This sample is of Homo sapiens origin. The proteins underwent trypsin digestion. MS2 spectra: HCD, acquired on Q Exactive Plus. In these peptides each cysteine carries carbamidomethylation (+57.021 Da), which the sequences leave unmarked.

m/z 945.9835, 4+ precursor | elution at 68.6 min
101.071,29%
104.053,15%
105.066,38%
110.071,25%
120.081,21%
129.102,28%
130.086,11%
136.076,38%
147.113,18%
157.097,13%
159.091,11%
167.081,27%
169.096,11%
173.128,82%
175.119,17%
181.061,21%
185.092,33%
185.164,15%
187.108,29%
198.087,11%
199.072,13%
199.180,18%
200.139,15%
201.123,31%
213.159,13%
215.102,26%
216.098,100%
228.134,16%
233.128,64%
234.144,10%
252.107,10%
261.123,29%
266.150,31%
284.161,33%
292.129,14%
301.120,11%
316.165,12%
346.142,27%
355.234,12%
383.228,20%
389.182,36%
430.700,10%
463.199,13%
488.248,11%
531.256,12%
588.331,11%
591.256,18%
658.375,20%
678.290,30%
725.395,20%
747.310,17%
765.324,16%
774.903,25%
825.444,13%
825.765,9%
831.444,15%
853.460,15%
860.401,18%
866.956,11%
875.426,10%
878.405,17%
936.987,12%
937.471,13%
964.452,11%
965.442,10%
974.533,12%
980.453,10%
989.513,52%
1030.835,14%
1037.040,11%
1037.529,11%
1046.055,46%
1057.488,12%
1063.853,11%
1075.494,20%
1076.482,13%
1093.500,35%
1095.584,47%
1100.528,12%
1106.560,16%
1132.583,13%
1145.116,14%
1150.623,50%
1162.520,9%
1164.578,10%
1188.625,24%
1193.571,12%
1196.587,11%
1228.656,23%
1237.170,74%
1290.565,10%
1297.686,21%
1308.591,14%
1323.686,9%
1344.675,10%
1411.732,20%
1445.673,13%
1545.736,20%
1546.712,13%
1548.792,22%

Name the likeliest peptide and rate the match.
1. SQPAFM[Oxidation]QSSLSQPSVVLSGTAIHNFPTVQHQELAK, confident, 99%

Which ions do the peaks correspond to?
147.11 → y1
588.33 → y5
725.40 → y6
853.46 → y7
1150.62 → y10
1297.69 → y11
1411.73 → y12
1548.79 → y13
774.90 → y13²⁺
831.44 → y14²⁺
866.96 → y15²⁺
989.51 → y18²⁺
1046.06 → y19²⁺
1095.58 → y20²⁺
1145.12 → y21²⁺
1188.63 → y22²⁺
1237.17 → y23²⁺
216.10 → b2
531.26 → b5
678.29 → b6
1093.50 → b10
1308.59 → b12
129.10 → y1-H2O
130.09 → y1-NH3
200.14 → y2-H2O
201.12 → y2-NH3
936.99 → y17-H2O²⁺
937.47 → y17-NH3²⁺
1037.04 → y19-H2O²⁺
1037.53 → y19-NH3²⁺
1228.66 → y23-NH3²⁺
198.09 → b2-H2O
199.07 → b2-NH3
1075.49 → b10-H2O
1076.48 → b10-NH3
1162.52 → b11-H2O
1290.57 → b12-H2O
157.10 → PS-CO internal
167.08 → PS-H2O internal
169.10 → PA internal
185.09 → PS internal
185.16 → VL-CO internal
187.11 → SV internal
213.16 → VL internal
228.13 → VQ internal
252.11 → HN internal
266.15 → PSV-H2O internal
284.16 → PSV internal
316.17 → PAF internal
383.23 → PSVV internal
463.20 → PAFM[Oxidation] internal
591.26 → PAFM[Oxidation]Q internal
101.07 → imm(Q)
104.05 → imm(M)
110.07 → imm(H)
120.08 → imm(F)

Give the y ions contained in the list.
y1, y5, y6, y7, y10, y11, y12, y13, y14, y15, y18, y19, y20, y21, y22 and y23.